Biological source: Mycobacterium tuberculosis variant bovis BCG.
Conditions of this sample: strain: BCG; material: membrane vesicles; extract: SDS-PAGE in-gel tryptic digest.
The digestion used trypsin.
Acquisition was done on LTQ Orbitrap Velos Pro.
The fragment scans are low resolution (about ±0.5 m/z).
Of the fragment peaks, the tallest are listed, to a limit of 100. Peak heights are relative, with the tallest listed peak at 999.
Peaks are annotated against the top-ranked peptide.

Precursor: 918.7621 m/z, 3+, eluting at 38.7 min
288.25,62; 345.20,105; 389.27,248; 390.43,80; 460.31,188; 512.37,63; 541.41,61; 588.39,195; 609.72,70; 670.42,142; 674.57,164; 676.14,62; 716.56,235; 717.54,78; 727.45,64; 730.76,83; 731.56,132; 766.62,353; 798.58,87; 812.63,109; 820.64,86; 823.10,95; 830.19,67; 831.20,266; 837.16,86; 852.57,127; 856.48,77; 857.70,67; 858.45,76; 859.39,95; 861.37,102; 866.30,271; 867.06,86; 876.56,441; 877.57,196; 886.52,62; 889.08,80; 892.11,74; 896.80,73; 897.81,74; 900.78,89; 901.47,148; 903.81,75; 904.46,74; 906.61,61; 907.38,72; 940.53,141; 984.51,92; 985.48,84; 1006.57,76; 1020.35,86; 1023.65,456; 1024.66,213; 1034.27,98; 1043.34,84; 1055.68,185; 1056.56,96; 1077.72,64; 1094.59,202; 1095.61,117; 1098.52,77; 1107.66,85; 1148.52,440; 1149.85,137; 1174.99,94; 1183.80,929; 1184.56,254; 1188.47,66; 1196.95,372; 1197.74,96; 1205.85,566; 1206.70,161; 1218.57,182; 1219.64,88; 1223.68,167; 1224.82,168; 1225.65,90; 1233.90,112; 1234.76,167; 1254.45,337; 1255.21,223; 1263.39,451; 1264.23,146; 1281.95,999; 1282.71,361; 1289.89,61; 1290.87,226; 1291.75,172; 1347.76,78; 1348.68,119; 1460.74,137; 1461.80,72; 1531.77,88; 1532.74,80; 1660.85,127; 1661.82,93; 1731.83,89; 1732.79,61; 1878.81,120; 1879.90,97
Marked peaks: 288.25 (y2+), 345.20 (b3+), 389.27 (y3+), 390.43 (y3+ iso1), 460.31 (y4+), 512.37 (y8++), 541.41 (b5+), 588.39 (y5+), 670.42 (b6+), 674.57 (b12++), 716.56 (y6+), 717.54 (y6+ iso1), 727.45 (b7+), 730.76 (b13++), 766.62 (b14++), 831.20 (b15++), 856.48 (b8+), 858.45 (y7-H2O+), 866.30 (b16++), 876.56 (y7+), 877.57 (y7+ iso1), 984.51 (b9+), 1006.57 (y8-NH3+), 1023.65 (y8+), 1024.66 (y8+ iso1), 1043.34 (y18++), 1094.59 (y9+), 1095.61 (y9+ iso1), 1098.52 (y19-H2O++), 1107.66 (y19++), 1183.80 (b21++), 1205.85 (y21++), 1218.57 (b11+), 1219.64 (b11+ iso1), 1223.68 (y10+), 1263.39 (y22++), 1281.95 (b23-H2O++), 1290.87 (b23++), 1347.76 (b12+), 1460.74 (b13+), 1461.80 (b13+ iso1), 1531.77 (b14+), 1532.74 (b14+ iso1), 1660.85 (b15+), 1661.82 (b15+ iso1), 1731.83 (b16+), 1732.79 (b16+ iso1), 1878.81 (b17+), 1879.90 (b17+ iso1)
Peptide candidates:
1. (+57.02)-TADPVEGEQAYELAEAFC(+57.02)QQATLR | 0.55
2. TAD(+57.02)PVEGEQAYELAEAFC(+57.02)QQATLR | 0.10
3. other | 0.35
These differ only in where the modification sits.